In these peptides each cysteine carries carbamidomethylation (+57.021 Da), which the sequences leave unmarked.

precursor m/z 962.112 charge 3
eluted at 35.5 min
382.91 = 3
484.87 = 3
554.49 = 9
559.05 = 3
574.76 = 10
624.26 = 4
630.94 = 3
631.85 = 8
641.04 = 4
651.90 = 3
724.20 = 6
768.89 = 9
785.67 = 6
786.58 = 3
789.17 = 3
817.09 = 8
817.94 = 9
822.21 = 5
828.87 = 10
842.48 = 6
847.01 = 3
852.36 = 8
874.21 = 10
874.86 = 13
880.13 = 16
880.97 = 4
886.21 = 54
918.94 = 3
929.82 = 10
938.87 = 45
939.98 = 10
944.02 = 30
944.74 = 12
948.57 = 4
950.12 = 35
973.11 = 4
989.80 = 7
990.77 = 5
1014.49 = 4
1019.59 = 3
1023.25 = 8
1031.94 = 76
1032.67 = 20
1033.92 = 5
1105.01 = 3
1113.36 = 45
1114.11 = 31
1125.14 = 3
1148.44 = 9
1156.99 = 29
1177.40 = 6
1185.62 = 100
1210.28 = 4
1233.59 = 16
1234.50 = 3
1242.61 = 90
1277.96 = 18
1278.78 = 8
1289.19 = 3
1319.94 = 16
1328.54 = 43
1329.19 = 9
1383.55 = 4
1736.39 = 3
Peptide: EVTANGSYWENGEWIETEPM[+15.9949]EIKR
Posterior probability: 99%
Calculated mass: 2883.3021 Da
Intensity explained: 62%
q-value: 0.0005
From protein: Carboxynorspermidine dehydrogenase (C8U37_12522, A0A2T5IAU4)
Observed mass: 2883.314 Da
Annotated peaks:
1019.59,y8
1148.44,y9
574.76,y9(2+)
874.86,y14(2+)
938.87,y15(2+)
1031.94,y16(2+)
1113.36,y17(2+)
1156.99,y18(2+)
1185.62,y19(2+)
1242.61,y20(2+)
828.87,y20(3+)
1277.96,y21(2+)
1328.54,y22(2+)
886.21,y22(3+)
822.21,b8
1023.25,y16-H2O(2+)
1233.59,b11-H2O or y20-H2O(2+)
1319.94,y22-H2O(2+) or y22-NH3(2+)

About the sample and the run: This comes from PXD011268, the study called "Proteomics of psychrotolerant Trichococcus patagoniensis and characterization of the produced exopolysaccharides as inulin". Sample from Trichococcus patagoniensis. Sample details: strain: DSM 18806T; material: cells; treatment: growth at 30 °C; extract: French press lysate, in-gel tryptic digest; fraction: gel slice b. Proteolysis: trypsin. Acquired on LTQ Orbitrap with CID. Fragment tolerance: 0.5 m/z.